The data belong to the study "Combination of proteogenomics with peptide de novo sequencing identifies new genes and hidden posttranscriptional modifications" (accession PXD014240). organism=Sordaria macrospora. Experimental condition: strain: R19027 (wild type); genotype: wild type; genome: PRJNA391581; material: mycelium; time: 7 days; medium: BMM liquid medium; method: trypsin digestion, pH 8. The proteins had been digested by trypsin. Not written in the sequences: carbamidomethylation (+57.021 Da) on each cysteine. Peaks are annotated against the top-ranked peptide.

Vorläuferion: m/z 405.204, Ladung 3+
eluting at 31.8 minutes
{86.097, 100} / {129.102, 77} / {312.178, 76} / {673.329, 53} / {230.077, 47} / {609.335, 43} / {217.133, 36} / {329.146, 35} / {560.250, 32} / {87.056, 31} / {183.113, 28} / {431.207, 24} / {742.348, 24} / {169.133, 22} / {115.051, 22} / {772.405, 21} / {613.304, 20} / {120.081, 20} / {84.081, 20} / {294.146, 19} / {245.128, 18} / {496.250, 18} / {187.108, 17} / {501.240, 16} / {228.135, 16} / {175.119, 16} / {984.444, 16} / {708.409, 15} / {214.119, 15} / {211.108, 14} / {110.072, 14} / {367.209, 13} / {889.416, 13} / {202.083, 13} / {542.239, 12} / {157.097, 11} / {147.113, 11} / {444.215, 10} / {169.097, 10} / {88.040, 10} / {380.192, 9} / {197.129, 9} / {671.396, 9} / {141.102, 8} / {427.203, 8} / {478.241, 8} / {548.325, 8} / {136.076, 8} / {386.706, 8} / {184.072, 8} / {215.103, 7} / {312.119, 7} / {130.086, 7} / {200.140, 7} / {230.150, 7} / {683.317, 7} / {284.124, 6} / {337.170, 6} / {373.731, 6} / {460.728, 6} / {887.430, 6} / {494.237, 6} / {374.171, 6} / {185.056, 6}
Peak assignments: 86.097: Imm-L/I, 312.178: y2, 87.056: Imm-N, 742.348: y6, 613.304: y5, 120.081: Imm-F, 228.135: b2, 175.119: y1, 211.108: b2-17, 110.072: Imm-H, 889.416: y7, 88.040: Imm-D, 427.203: y3, 200.140: a2, 374.171: int(PFE)
Match: LNPFESVDHR
ID confidence: secure, 99%
Modified residues: none; Molecular formula: C53H80N16O17; Bond coverage: 7 of 9; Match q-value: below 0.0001; Source protein: Fe2OG dioxygenase domain-containing protein (SMACR_07612, A0A8S9A2W1); Organism: Sordaria macrospora; Precursor neutral mass: 1212.590 Da; Order not shown by the fragments: L1-N2, S6-V7
Probably mixed in: GGVNDVLEHM[Oxidation]K/3 at m/z 405.53, with 115.051: b2, 147.113: y1, 214.119: b3, 294.146: y2, 431.207: y3, 560.250: y4, 673.329: y5, 772.405: y6, 887.430: y7